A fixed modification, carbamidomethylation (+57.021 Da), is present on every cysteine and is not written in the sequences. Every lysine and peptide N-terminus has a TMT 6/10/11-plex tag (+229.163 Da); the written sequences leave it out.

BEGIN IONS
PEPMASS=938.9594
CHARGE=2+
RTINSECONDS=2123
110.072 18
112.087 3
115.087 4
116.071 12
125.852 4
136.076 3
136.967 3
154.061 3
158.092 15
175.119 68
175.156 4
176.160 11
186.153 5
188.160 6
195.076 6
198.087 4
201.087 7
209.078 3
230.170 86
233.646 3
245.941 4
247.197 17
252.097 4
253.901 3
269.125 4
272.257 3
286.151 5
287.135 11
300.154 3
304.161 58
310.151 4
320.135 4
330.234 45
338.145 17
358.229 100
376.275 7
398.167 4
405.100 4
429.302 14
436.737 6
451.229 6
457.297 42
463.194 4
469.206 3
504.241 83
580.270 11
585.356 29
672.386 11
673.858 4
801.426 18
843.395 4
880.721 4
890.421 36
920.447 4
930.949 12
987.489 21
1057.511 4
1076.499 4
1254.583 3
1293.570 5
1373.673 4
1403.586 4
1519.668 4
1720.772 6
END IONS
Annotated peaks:
  175.119 y1
  304.161 y2
  504.241 y4
  890.421 y8
  358.229 b1
  457.297 b2
  585.356 b3
  672.386 b4
  801.426 b5
  987.489 b7
  1373.673 b11
  158.092 y1-NH3
  286.151 y2-H2O
  287.135 y2-NH3
  1403.586 y13-NH3
  330.234 a1
  429.302 a2
  201.087 int. EA
  300.154 int. LAD
  112.087 immonium R-NH3
  230.170 whole tag
Sequences that fit:
  QVQSEADSLADAEER, probability 99%
Mods: only the fixed ones
Precursor neutral mass: 1875.904 Da
Specificity: one end was not made by the enzyme
Stretches of unproven order: A6-D7, S8-D11, A12-E13

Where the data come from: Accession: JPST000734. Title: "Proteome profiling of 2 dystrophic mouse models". Origin (species): Mus musculus. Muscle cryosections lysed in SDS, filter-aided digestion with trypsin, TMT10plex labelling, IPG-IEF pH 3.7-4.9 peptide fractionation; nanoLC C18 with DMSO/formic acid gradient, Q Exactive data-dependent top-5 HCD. Sample details: strain: C57BL/6 background; material: tibialis anterior muscle; health: mixed: healthy and Duchenne muscular dystrophy models; time: 16 weeks of age; multiplexed genotypes: wild type, mdx, mdx52 (3 mice each); fraction: IEF fraction 07. Protease: trypsin. Which instrument and fragmentation? Q Exactive and HCD.